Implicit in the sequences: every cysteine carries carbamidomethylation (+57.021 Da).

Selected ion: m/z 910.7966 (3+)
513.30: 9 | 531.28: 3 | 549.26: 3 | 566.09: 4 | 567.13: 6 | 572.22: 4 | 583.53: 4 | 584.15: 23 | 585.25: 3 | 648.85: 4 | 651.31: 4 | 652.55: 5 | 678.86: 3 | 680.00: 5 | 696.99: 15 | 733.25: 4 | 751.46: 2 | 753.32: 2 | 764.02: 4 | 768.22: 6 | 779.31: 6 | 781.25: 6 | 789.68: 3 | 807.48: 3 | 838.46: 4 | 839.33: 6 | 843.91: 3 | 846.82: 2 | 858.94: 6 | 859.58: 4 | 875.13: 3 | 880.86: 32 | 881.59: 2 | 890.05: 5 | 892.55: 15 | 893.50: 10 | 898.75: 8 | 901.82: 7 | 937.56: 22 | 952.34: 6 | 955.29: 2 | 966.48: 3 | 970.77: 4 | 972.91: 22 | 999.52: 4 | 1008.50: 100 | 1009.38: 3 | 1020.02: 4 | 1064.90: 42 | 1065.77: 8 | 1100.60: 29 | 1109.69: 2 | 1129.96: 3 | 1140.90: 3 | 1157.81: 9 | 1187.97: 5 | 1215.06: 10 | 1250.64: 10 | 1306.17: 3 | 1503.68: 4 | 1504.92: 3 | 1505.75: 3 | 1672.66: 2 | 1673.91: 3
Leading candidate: ETANDAIAAIFSTEEPKPAVATEGLGK (almost certain, 99%)
Formula: C119H192N30O43; Calculated mass: 2729.3760 Da; Precursor error: -2.9 ppm; Matched intensity: 60%; Bond coverage: 12 of 26; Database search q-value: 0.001; Neutral mass: 2729.368 Da
What each peak is: 1008.50 -> y20^2 | 1064.90 -> y21^2 | 880.86 -> y17^2 | 1100.60 -> y22^2 or b11-NH3 | 584.15 -> b6-H2O | 937.56 -> y18^2 | 972.91 -> y19^2 | 1215.06 -> y24^2 | 1250.64 -> y25^2 | 513.30 -> b5-H2O | 1157.81 -> y23^2 | 839.33 -> b9-H2O | 764.02 -> y15^2 | 648.85 -> y13^2 | 807.48 -> y16^2 | 531.28 -> b5

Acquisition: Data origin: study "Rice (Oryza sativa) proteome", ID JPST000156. The sample is from Oryza sativa. Experimental condition: material: undifferentiated cultured cells; extract: tryptic digest; fraction: IEF fraction 1. enzyme=trypsin. Instrument = LTQ Orbitrap. Low-resolution MS/MS; allow 0.5 m/z on fragment masses.